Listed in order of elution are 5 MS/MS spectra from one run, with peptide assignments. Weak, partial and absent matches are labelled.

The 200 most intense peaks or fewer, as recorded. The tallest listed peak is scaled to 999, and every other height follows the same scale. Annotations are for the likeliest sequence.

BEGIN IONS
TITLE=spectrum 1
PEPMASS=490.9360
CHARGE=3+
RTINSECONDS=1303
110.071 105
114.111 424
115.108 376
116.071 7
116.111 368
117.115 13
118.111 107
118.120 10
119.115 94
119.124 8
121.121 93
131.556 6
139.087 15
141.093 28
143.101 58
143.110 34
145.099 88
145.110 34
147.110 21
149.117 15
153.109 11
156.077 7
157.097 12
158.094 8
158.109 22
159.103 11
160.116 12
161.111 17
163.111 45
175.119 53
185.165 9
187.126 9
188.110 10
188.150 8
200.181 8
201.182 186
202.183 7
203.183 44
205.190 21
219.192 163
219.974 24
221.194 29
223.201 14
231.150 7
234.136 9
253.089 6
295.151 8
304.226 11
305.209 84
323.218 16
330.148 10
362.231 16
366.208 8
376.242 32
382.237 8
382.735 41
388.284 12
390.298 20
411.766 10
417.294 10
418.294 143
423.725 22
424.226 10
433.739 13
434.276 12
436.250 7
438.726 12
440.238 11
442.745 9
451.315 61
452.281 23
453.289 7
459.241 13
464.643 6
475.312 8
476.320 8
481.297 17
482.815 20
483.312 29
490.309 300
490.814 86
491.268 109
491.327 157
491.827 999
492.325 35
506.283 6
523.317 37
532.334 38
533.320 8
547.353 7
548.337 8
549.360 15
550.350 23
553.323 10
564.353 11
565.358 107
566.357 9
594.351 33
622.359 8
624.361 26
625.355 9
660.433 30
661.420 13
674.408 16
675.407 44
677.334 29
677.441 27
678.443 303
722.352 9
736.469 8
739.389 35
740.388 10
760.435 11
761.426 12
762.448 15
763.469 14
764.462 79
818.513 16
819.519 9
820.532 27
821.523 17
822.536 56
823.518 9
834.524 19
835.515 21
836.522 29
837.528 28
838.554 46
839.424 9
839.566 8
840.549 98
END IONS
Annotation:
m/z 175.119: y1
m/z 440.238: y3
m/z 553.323: y4
m/z 624.361: y5
m/z 739.389: y6
m/z 438.726: y7^2
m/z 452.281: b1
m/z 523.317: b2
m/z 594.351: b3
m/z 366.208: b4^2
m/z 423.725: b5^2
m/z 459.241: b6^2
m/z 158.094: y1-NH3
m/z 295.151: y2-NH3
m/z 722.352: y6-NH3
m/z 110.071: immonium H
m/z 114.111: tag reporter
m/z 115.108: tag reporter
m/z 116.111: tag reporter
m/z 117.115: tag reporter
m/z 118.111: tag reporter
m/z 118.120: tag reporter
m/z 119.115: tag reporter
m/z 121.121: tag reporter
m/z 424.226: b5^2 M+1
m/z 453.289: b1 M+1
m/z 740.388: y6 M+1
Sequence: (itraq8)-FAAHDAIQHR as its M+1 isotope
Estimated confidence: probable
Elemental formula: C58[13C]7H100N21[15N]O17; Backbone bonds with an ion: 8 of 9

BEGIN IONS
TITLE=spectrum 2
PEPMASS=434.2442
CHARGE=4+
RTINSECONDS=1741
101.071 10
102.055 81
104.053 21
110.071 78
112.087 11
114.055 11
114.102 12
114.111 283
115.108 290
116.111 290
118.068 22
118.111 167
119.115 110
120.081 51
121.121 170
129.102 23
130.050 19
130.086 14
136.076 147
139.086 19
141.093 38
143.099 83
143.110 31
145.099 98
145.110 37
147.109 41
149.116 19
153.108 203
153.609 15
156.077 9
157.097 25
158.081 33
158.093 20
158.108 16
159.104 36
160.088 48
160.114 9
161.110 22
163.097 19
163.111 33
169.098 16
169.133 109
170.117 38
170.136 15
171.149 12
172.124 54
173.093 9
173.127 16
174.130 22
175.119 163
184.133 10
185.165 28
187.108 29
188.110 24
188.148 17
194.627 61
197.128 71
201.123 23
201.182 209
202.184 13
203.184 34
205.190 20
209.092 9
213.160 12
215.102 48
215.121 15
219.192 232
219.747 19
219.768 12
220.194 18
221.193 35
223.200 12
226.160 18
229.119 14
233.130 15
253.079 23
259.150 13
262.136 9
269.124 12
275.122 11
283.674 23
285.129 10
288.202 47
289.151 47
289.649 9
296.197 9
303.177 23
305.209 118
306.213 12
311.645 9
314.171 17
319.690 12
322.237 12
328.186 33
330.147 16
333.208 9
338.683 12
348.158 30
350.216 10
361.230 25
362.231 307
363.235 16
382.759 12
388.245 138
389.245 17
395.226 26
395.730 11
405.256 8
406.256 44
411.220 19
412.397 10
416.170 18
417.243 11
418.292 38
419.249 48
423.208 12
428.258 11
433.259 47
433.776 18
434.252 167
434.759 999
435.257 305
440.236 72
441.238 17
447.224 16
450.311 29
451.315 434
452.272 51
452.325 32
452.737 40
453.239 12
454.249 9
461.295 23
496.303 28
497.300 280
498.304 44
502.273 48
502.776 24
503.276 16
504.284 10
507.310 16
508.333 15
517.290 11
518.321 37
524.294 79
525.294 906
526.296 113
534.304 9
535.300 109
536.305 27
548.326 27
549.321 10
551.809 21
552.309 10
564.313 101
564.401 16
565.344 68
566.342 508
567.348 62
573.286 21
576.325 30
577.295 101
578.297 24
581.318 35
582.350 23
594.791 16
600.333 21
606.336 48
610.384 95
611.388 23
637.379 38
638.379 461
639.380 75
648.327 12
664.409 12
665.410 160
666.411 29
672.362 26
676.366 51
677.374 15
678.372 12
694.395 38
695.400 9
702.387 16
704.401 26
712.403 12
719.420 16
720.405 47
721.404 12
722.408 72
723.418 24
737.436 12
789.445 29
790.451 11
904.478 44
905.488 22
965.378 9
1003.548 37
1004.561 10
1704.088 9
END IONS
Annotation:
m/z 175.119: y1
m/z 303.177: y2
m/z 440.236: y3
m/z 577.295: y4
m/z 289.151: y4^2
m/z 676.366: y5
m/z 338.683: y5^2
m/z 789.445: y6
m/z 395.226: y6^2
m/z 904.478: y7
m/z 452.737: y7^2
m/z 1003.548: y8
m/z 502.273: y8^2
m/z 551.809: y9^2
m/z 600.333: y10^2
m/z 406.256: b1
m/z 535.300: b2
m/z 158.093: y1-NH3
m/z 423.208: y3-NH3
m/z 517.290: b2-H2O
m/z 507.310: a2
m/z 101.071: immonium Q
m/z 102.055: immonium E
m/z 110.071: immonium H
m/z 112.087: immonium R-NH3
m/z 114.102: tag reporter
m/z 114.111: tag reporter
m/z 115.108: tag reporter
m/z 116.111: tag reporter
m/z 118.111: tag reporter
m/z 119.115: tag reporter
m/z 121.121: tag reporter
m/z 395.730: y6^2 M+1
m/z 441.238: y3 M+1
m/z 453.239: y7^2 M+1
m/z 502.776: y8^2 M+1
m/z 503.276: y8^2 M+2
m/z 536.305: b2 M+1
m/z 552.309: y9^2 M+1
m/z 578.297: y4 M+1
m/z 677.374: y5 M+1
m/z 678.372: y5 M+2
m/z 790.451: y6 M+1
m/z 905.488: y7 M+1
Sequence: (itraq8)-TEPVVDLVHHQR
Estimated confidence: probable
Elemental formula: C69[13C]7H124N23[15N]O22; Backbone bonds with an ion: 11 of 11

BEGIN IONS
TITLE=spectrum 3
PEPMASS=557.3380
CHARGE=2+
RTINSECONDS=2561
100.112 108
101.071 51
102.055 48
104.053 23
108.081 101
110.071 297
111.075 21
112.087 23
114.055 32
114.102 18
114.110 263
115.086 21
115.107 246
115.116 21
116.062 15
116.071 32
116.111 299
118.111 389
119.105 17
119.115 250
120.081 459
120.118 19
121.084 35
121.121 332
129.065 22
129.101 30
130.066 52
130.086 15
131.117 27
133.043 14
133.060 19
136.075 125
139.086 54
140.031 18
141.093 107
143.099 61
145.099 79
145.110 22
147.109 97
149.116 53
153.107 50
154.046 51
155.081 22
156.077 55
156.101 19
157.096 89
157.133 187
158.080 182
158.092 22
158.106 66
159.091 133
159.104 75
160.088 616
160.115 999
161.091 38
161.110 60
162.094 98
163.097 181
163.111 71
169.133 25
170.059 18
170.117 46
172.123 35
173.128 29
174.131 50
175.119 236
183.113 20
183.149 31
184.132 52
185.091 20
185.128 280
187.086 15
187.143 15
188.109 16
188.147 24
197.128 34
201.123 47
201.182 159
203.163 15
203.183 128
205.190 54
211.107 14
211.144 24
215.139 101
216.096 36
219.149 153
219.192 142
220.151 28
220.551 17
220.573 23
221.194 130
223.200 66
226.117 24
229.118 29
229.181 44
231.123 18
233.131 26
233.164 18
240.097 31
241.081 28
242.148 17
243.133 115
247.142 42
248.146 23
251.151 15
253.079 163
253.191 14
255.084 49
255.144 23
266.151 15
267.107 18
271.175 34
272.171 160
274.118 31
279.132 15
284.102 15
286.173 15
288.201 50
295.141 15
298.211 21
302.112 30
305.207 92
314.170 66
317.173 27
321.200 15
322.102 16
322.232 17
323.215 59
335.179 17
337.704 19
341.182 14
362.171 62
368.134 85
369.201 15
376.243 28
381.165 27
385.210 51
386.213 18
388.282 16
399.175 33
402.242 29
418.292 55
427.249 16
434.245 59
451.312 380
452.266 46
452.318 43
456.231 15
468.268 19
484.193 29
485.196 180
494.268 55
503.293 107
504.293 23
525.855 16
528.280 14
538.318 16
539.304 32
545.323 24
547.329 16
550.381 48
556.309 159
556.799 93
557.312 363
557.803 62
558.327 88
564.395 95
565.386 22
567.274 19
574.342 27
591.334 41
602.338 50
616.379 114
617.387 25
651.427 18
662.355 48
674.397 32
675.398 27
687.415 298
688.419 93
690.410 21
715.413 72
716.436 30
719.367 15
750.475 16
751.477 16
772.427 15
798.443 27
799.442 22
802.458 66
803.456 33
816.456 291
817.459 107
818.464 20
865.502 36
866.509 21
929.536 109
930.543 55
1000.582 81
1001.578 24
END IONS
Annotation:
m/z 175.119: y1
m/z 288.201: y2
m/z 402.242: y3
m/z 503.293: y4
m/z 616.379: y5
m/z 687.415: y6
m/z 816.456: y7
m/z 929.536: y8
m/z 1000.582: y9
m/z 185.128: b2
m/z 298.211: b3
m/z 427.249: b4
m/z 158.092: y1-NH3
m/z 271.175: y2-NH3
m/z 798.443: y7-H2O
m/z 157.133: a2
m/z 102.055: immonium E
m/z 112.087: immonium R-NH3
m/z 114.102: tag reporter
m/z 114.110: tag reporter
m/z 115.107: tag reporter
m/z 115.116: tag reporter
m/z 116.111: tag reporter
m/z 118.111: tag reporter
m/z 119.105: tag reporter
m/z 119.115: tag reporter
m/z 120.118: tag reporter
m/z 121.121: tag reporter
m/z 504.293: y4 M+1
m/z 617.387: y5 M+1
m/z 688.419: y6 M+1
m/z 799.442: y7-H2O M+1
m/z 817.459: y7 M+1
m/z 818.464: y7 M+2
m/z 930.543: y8 M+1
m/z 1001.578: y9 M+1
Sequence: IAIEAITNIR
Estimated confidence: confident
Elemental formula: C49H88N14O15; Backbone bonds with an ion: 9 of 9

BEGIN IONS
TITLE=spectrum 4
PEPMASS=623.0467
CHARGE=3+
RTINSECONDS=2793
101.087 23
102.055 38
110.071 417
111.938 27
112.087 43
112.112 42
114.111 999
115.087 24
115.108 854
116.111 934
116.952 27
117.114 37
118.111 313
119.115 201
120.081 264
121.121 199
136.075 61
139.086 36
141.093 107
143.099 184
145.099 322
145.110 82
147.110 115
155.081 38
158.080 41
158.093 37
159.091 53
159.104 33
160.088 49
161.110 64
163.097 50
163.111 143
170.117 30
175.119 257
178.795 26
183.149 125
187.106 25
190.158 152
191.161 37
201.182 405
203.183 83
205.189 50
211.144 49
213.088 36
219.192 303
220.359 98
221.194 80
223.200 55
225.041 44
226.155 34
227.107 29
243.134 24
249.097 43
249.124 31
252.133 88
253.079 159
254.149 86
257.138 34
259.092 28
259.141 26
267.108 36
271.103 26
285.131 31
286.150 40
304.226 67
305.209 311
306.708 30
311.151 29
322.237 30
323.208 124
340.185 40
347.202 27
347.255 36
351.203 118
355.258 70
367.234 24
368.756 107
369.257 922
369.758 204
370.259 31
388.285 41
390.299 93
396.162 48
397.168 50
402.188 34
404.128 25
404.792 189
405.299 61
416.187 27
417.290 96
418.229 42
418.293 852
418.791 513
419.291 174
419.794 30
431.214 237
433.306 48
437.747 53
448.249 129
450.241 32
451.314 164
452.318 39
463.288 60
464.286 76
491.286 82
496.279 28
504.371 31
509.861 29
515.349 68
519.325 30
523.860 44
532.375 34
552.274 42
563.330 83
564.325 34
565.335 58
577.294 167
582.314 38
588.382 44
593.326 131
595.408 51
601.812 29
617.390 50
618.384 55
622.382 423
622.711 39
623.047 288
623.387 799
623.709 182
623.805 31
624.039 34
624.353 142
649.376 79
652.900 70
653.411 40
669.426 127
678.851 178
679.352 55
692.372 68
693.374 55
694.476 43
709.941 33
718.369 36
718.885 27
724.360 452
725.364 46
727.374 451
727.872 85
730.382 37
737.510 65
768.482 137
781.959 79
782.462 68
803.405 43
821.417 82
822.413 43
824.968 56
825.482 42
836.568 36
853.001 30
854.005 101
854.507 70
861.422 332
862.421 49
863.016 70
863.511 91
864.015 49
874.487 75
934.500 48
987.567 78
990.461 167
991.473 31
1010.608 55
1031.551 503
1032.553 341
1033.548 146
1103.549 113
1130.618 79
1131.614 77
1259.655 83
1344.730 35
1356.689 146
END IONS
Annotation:
m/z 175.119: y1
m/z 450.241: y3
m/z 563.330: y4
m/z 692.372: y5
m/z 821.417: y6
m/z 934.500: y7
m/z 1031.551: y8
m/z 1130.618: y9
m/z 737.510: b1
m/z 369.257: b1^2
m/z 836.568: b2
m/z 523.860: b4^2
m/z 588.382: b5^2
m/z 652.900: b6^2
m/z 158.093: y1-NH3
m/z 286.150: y2-NH3
m/z 803.405: y6-H2O
m/z 515.349: b4-NH3^2
m/z 623.047: prec^3
m/z 102.055: immonium E
m/z 112.087: immonium R-NH3
m/z 305.209: intact tag
m/z 114.111: tag reporter
m/z 115.108: tag reporter
m/z 116.111: tag reporter
m/z 117.114: tag reporter
m/z 118.111: tag reporter
m/z 119.115: tag reporter
m/z 121.121: tag reporter
m/z 369.758: b1^2 M+1
m/z 370.259: b1^2 M+2
m/z 693.374: y5 M+1
m/z 1032.553: y8 M+1
m/z 1033.548: y8 M+2
m/z 1131.614: y9 M+1
Sequence: (itraq8)-K(itraq8)VPIEELFQR
Estimated confidence: confident
Elemental formula: C72[13C]14H143N21[15N]2O22; Backbone bonds with an ion: 8 of 9

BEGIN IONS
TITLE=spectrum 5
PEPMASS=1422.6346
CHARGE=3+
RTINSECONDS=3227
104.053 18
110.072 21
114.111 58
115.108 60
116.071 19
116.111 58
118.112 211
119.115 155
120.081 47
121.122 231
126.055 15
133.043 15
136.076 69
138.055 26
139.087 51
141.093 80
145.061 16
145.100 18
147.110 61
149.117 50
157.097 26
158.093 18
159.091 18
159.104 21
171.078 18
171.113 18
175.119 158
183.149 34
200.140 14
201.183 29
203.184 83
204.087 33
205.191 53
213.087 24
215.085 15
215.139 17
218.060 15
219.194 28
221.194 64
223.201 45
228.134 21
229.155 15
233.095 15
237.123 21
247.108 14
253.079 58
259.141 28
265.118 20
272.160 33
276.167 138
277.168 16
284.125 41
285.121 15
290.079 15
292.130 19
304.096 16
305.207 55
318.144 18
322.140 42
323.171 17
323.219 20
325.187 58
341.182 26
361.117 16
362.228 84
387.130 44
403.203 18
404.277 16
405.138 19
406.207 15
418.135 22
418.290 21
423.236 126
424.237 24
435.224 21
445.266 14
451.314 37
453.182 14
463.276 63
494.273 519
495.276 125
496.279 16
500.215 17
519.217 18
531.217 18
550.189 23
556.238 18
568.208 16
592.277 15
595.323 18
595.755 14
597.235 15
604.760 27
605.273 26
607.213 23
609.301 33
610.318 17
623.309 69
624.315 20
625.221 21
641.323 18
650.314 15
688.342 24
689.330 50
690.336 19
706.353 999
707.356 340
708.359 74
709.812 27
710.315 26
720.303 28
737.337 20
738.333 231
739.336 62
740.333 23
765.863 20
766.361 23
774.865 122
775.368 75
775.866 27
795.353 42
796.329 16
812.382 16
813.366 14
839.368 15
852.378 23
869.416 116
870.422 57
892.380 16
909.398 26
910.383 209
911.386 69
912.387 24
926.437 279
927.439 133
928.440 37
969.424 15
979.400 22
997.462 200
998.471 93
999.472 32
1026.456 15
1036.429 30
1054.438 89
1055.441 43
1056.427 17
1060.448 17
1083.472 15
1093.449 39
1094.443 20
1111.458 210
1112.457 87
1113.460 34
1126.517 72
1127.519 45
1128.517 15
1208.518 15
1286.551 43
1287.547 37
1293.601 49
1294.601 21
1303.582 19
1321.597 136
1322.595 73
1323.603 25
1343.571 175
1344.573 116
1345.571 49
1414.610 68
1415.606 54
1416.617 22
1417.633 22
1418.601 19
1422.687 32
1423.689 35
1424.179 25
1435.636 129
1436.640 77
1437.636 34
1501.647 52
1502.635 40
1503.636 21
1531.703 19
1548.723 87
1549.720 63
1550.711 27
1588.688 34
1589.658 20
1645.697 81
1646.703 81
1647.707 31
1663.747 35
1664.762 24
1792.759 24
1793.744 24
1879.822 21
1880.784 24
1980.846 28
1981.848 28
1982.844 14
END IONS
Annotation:
m/z 175.119: y1
m/z 276.167: y2
m/z 423.236: y3
m/z 494.273: y4
m/z 609.301: y5
m/z 706.353: y6
m/z 869.416: y7
m/z 926.437: y8
m/z 997.462: y9
m/z 1126.517: y10
m/z 1286.551: y11
m/z 1343.571: y12
m/z 1414.610: y13
m/z 1501.647: y14
m/z 1588.688: y15
m/z 1645.697: y16
m/z 1792.759: y17
m/z 1879.822: y18
m/z 1980.846: y19
m/z 362.228: b1
m/z 463.276: b2
m/z 623.309: b3
m/z 738.333: b4
m/z 795.353: b5
m/z 910.383: b6
m/z 1054.438: b8
m/z 1111.458: b9
m/z 1208.518: b10
m/z 1321.597: b11
m/z 1435.636: b12
m/z 1548.723: b13
m/z 1663.747: b14
m/z 158.093: y1-NH3
m/z 259.141: y2-NH3
m/z 406.207: y3-NH3
m/z 592.277: y5-NH3
m/z 688.342: y6-H2O
m/z 689.330: y6-NH3
m/z 852.378: y7-NH3
m/z 909.398: y8-NH3
m/z 445.266: b2-H2O
m/z 892.380: b6-H2O
m/z 979.400: b7-H2O
m/z 1036.429: b8-H2O
m/z 1093.449: b9-H2O
m/z 1303.582: b11-H2O
m/z 1417.633: b12-H2O
m/z 1418.601: b12-NH3
m/z 1531.703: b13-NH3
m/z 595.323: a3
m/z 1083.472: a9
m/z 1293.601: a11
m/z 145.061: internal SG
m/z 171.113: internal GI
m/z 200.140: internal LN-CO
m/z 213.087: internal PD
m/z 215.085: internal MT-H2O
m/z 215.139: internal IT
m/z 218.060: internal GC(cam)
m/z 228.134: internal LN
m/z 233.095: internal MT
m/z 237.123: internal TY-CO
m/z 247.108: internal TY-H2O
m/z 265.118: internal TY
m/z 272.160: internal GIT
m/z 284.125: internal PDA
m/z 290.079: internal C(cam)E
m/z 292.130: internal SFG
m/z 304.096: internal N(deam)GM
m/z 318.144: internal GYP
m/z 322.140: internal TYG
m/z 325.187: internal PLN
m/z 361.117: internal C(cam)EA
m/z 435.224: internal TYGI
m/z 453.182: internal GMTY
m/z 610.318: internal PLNLN(deam)G
m/z 104.053: immonium M
m/z 133.043: immonium C(cam)
m/z 136.076: immonium Y
m/z 114.111: tag reporter
m/z 115.108: tag reporter
m/z 116.111: tag reporter
m/z 118.112: tag reporter
m/z 119.115: tag reporter
m/z 121.122: tag reporter
m/z 277.168: y2 M+1
m/z 424.237: y3 M+1
m/z 495.276: y4 M+1
m/z 496.279: y4 M+2
m/z 624.315: b3 M+1
m/z 690.336: y6-NH3 M+1
m/z 707.356: y6 M+1
m/z 708.359: y6 M+2
m/z 739.336: b4 M+1
m/z 740.333: b4 M+2
m/z 870.422: y7 M+1
m/z 911.386: b6 M+1
m/z 912.387: b6 M+2
m/z 927.439: y8 M+1
m/z 928.440: y8 M+2
m/z 998.471: y9 M+1
m/z 999.472: y9 M+2
m/z 1055.441: b8 M+1
m/z 1094.443: b9-H2O M+1
m/z 1112.457: b9 M+1
m/z 1113.460: b9 M+2
m/z 1127.519: y10 M+1
m/z 1128.517: y10 M+2
m/z 1287.547: y11 M+1
m/z 1294.601: a11 M+1
m/z 1322.595: b11 M+1
m/z 1323.603: b11 M+2
m/z 1344.573: y12 M+1
m/z 1345.571: y12 M+2
m/z 1415.606: y13 M+1
m/z 1416.617: y13 M+2
m/z 1436.640: b12 M+1
m/z 1437.636: b12 M+2
m/z 1549.720: b13 M+1
m/z 1550.711: b13 M+2
m/z 1646.703: y16 M+1
m/z 1647.707: y16 M+2
m/z 1664.762: b14 M+1
m/z 1981.848: y19 M+1
m/z 1982.844: y19 M+2
Sequence: (itraq8)-GTC(cam)N(deam)GDSGGPLNLN(deam)GMTYGITSFGSSAGC(cam)EAGYPDAFTR
Estimated confidence: possible
Could also be: (itraq8)-GTC(cam)N(deam)GDSGGPLNLNGMTYGITSFGSSAGC(cam)EAGYPDAFTR as its M+1 isotope, possible
Deamidation and a 13C precursor both add about 1 Da.

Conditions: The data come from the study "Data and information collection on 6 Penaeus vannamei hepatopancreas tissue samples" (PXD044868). The sample was sourced from Penaeus vannamei. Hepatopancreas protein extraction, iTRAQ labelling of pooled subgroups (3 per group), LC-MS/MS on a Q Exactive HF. Sample details: material: hepatopancreas; treatment: white spot syndrome virus infection; time: 12 h post infection. The peptides come from proteins digested with trypsin. Run on Q Exactive HF.